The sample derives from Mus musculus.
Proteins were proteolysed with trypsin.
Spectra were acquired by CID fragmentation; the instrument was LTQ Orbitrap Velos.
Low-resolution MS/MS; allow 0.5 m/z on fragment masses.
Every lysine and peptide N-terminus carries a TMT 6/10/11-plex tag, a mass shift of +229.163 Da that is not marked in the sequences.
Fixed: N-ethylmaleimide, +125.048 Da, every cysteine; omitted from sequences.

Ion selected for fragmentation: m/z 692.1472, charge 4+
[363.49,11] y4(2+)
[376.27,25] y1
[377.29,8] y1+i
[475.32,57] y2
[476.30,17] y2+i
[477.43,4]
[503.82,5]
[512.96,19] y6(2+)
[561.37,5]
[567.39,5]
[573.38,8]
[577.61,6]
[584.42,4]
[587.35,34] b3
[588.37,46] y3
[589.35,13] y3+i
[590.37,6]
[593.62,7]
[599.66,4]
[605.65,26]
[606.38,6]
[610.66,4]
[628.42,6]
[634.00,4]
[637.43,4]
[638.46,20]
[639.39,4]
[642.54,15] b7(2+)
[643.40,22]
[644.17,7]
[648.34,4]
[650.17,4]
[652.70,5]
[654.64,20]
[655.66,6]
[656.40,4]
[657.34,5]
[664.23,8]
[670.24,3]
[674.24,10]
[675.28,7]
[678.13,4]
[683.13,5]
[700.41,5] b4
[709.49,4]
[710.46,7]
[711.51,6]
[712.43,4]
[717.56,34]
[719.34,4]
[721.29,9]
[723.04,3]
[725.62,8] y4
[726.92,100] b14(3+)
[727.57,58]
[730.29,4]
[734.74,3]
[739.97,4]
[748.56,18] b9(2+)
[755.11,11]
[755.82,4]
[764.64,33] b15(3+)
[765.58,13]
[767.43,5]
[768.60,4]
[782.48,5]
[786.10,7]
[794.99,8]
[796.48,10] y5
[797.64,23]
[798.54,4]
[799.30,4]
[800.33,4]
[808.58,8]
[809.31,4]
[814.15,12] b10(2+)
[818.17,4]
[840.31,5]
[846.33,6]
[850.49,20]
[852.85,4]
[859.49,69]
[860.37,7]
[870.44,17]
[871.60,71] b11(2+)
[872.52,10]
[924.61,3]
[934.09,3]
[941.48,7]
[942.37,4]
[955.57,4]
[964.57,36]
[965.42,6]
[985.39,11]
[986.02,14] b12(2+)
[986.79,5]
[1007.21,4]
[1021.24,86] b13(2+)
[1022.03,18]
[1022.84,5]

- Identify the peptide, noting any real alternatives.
  IEDIPKEVLMDCAHLVK (0.99)

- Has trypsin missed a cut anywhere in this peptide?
  1 altogether: after K6.

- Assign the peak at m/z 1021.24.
  m/z 1021.24 is b13(2+): the first 13 residues (IEDIPKEVLMDCA), charge 2+.